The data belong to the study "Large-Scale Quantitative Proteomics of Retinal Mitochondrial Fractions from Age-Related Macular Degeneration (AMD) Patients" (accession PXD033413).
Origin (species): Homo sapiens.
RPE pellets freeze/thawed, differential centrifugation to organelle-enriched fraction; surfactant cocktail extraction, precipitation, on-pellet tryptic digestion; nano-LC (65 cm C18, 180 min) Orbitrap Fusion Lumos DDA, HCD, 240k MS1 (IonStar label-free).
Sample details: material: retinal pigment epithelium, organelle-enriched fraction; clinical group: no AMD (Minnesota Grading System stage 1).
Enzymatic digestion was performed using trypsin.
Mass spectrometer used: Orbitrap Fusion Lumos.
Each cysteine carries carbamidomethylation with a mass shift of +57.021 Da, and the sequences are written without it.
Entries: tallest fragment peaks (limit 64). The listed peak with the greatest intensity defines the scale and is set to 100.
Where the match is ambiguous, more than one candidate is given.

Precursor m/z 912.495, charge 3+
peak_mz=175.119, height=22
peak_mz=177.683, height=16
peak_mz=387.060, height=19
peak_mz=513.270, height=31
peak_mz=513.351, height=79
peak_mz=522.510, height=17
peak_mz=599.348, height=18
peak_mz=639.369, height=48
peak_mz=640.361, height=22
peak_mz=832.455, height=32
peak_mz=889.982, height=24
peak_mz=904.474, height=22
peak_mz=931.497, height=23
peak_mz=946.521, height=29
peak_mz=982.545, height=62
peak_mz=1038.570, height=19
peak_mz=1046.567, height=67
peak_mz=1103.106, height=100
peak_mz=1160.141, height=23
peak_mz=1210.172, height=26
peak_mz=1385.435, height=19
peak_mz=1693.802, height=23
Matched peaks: 175.119 y1, 513.351 y4, 639.369 y11^2+, 889.982 y15^2+, 946.521 y16^2+, 1046.567 y18^2+, 1103.106 y19^2+, 1210.172 y21^2+, 513.270 b6-H2O
Call: ASGTTLLEALDCILPPTRPTDKPLR (fairly high, 90%)
Elemental formula: C119H203N33O38S
Calculated mass: 2734.4688 Da
Matched intensity: 57%
Bonds covered: 8 of 24
Neutral mass: 2734.463 Da
Residues whose order the peaks leave open: A1-T4, T5-L6, E8-A9, D11-L14, P15-D21, K22-L24